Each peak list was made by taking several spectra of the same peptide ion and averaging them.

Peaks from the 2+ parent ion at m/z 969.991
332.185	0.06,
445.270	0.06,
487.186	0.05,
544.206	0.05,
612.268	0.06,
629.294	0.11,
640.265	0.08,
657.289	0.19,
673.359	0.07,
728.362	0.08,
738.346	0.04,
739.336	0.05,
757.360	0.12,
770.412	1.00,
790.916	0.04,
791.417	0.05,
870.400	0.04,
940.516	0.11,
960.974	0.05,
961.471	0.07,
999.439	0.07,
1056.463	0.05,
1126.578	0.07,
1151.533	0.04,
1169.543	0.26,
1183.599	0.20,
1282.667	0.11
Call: GWDQGIVGGEGIPPMLAGGK
Certainty: 99%
Other candidates: n/a
Theoretical neutral mass: 1937.9669 Da | Intensity explained: 92% | Cleavages seen: 13 of 19
Annotation: y8 (770.412); b12 (1169.543); y13 (1183.599); b6 (657.289); y14 (1282.667); a6 (629.294); y10 (940.516); b6-NH3 (640.265); precursor-NH3²⁺ (961.471); b10 (999.439); y12 (1126.578); y7 (673.359); y5 (445.270); y4 (332.185); b5 (544.206); b11 (1056.463); y17²⁺ isotope (791.417); b4 (487.186); precursor-H2O²⁺ (960.974); b7-NH3 (739.336); b12-H2O (1151.533); y17²⁺ (790.916); b9 (870.400); b7-H2O (738.346)

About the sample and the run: Origin (species): Zea mays. Fragmentation | CID.